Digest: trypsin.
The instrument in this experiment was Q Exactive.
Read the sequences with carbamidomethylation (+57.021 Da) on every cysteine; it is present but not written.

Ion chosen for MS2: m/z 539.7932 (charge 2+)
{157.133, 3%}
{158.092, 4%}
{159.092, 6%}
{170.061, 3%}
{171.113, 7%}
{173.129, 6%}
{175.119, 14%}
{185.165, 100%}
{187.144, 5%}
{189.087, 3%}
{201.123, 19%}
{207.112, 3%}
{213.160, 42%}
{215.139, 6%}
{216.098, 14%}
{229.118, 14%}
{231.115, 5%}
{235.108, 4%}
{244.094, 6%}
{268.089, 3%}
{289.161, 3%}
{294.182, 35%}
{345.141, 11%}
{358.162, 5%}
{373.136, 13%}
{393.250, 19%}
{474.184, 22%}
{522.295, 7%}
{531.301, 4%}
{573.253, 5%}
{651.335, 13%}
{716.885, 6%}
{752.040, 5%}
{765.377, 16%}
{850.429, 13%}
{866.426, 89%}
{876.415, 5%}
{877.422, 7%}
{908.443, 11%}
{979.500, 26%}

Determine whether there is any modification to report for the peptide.
The answer is no.

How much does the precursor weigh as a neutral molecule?
Subtract 1.00728 from the m/z and multiply the result by 2: 1077.572 Da.

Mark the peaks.
y2 +FK (294.182); y3 +V (393.250); y4 +E (522.295); y5 +E (651.335); y6 +N (765.377); y7 +T (866.426); b2 +VL (213.160); a2 (185.165); int(LT-CO) (187.144); int(EV-CO) (201.123); int(LT) (215.139); int(TN) (216.098); int(EV) (229.118); int(NE) (244.094); int(TNE) (345.141); int(EEV) (358.162); int(NEE) (373.136); int(TNEE) (474.184)

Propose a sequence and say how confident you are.
VLTNEEVFK, 99%

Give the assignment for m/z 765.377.
m/z 765.377 is assigned as y6, that is, the last 6 residues (NEEVFK), charge 1+.

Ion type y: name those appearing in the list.
y2, y3, y4, y5, y6 and y7.

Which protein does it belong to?
AMP-dependent synthetase/ligase domain-containing protein (THAPSDRAFT_1880, B8BS70, Thalassiosira pseudonana), residues 281 to 289.